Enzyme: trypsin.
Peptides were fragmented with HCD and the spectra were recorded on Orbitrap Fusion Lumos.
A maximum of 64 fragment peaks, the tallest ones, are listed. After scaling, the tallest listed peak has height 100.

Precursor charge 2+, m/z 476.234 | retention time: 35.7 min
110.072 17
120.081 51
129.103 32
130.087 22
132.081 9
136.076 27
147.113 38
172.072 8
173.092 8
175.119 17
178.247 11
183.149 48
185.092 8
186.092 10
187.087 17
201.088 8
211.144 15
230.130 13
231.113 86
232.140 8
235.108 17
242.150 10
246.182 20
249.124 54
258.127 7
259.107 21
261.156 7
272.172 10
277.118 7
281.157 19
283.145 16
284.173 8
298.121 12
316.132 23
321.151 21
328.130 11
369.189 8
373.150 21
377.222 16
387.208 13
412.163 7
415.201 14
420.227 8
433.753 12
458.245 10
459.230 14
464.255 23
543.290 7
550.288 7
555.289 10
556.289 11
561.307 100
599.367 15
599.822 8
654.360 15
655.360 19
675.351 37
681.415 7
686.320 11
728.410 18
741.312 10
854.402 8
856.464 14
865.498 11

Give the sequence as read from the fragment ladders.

The precursor appears at m/z 476.234 with charge 2+; its neutral mass is 950.453 Da.

y series read C-terminus first; origin at water plus a proton (19.018):
y1 147.113: +128.095 = K
y2 246.182: +99.069 = V
y3 377.222: +131.040 = M
y4 464.255: +87.033 = S
y5 561.307: +97.052 = P
y6 675.351: +114.044 = N
MH+ minus the last y ion: 276.11 = possibly E + F (order not shown)

Putting the steps together: [276.11]NPSMVK. This is not a full sequence.

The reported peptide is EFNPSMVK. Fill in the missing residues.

The gap of 276.11 is EF, calculated 276.111.
Peptide mass: 950.453 Da (calculated).

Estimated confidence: confident, 99%
Interpreted peaks:
120.081 → imm. F
129.103 → y1-H2O
130.087 → y1-NH3
147.113 → y1
246.182 → y2
249.124 → a2
259.107 → b2-H2O
277.118 → b2
281.157 → y5 2+
298.121 → PSM-H2O internal
316.132 → PSM internal
373.150 → b3-H2O
377.222 → y3
415.201 → PSMV internal
464.255 → y4
561.307 → y5
675.351 → y6